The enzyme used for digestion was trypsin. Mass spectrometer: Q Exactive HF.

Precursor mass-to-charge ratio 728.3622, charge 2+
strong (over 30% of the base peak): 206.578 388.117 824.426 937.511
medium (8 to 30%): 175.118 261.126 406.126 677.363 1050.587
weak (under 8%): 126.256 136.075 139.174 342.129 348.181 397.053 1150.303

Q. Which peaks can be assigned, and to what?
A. 136.075 = immonium Y, 175.118 = y1, 261.126 = int(M[Oxidation]L), 342.129 = b3-CH4SO, 388.117 = b3-H2O, 406.126 = b3, 677.363 = y5, 824.426 = y6, 937.511 = y7, 1050.587 = y8

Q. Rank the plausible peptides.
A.
1. EEM[Oxidation]LIFPYIER | almost certain